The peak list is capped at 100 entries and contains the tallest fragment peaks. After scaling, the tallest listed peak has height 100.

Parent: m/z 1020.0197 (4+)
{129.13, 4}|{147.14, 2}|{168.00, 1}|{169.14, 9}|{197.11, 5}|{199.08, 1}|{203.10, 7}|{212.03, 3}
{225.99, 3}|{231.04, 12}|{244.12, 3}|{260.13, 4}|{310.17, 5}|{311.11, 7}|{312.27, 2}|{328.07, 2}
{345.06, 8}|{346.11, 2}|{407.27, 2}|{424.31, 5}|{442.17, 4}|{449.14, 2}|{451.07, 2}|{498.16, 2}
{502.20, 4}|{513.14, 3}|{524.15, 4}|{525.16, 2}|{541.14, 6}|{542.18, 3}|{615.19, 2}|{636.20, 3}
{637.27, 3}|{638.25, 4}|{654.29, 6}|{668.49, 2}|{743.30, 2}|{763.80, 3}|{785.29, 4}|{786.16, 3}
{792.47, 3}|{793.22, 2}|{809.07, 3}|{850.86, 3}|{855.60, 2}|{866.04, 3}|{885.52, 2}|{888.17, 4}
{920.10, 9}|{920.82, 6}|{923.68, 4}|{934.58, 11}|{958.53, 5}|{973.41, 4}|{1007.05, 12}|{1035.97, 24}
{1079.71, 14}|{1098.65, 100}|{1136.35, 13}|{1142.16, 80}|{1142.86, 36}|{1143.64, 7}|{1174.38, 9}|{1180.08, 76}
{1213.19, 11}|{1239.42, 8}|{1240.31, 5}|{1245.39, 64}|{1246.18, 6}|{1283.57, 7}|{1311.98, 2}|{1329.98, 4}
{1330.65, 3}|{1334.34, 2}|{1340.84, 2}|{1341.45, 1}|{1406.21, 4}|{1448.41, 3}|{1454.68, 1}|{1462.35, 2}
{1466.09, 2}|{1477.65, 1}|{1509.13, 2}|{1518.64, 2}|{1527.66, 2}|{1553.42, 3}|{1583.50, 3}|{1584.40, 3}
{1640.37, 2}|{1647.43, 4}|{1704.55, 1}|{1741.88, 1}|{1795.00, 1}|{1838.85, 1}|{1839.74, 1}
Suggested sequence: TENPVLMGMSSQNGQLRGPLKPSAGPGGGGTQTQQINQLK
Reliability: very strong, 99%
Chemical formula: C170H286N54O58S2
Monoisotopic mass: 4076.0531 Da
Precursor mass error: -0.8 ppm
Species: Xenopus laevis
Order not fixed by the main ion series: T1-E2, G8-M9, S10-K21, P22-A24, P26-Q34, N37-Q38
Assigned peaks:
129.13  y1-H2O
147.14  y1
203.10  a2
231.04  b2
260.13  y2
345.06  b3
442.17  b4
502.20  y4
524.15  b5-NH3
541.14  b5
542.18  b5 isotope
615.19  y5
636.20  b6-H2O
654.29  b6
743.30  y6
763.80  y15(2+)
785.29  b7
792.47  y16(2+)
920.10  y19(2+)
934.58  b29-H2O(3+)
973.41  b9
1035.97  b32(3+) or y31(3+)
1079.71  y32(3+) or y22-H2O(2+)
1098.65  y33(3+)
1136.35  y34-NH3(3+) or y34-H2O(3+)
1142.16  y34(3+)
1180.08  y35(3+)
1245.39  y37(3+)

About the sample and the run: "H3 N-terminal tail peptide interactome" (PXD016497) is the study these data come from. The sample was taken from Xenopus laevis. The study asks why the histone variant H3.3, and in particular its serine 31, is required for Xenopus gastrulation. Biotinylated H3.3 N-terminal tail peptides (wild type, S31A, phospho-mimic S31D) were used as baits in pull-downs from interphase or mitotic Xenopus egg extracts to identify proteins attracted or repelled by the S31 change. Conditions of this sample: material: egg extract; extract: biotinylated H3.3 N-terminal tail peptide pull-down, streptavidin beads. Digestion protease: trypsin. The instrument in this experiment was Orbitrap Fusion; ions were fragmented by HCD. MS2 resolution: low (0.5 m/z tolerance).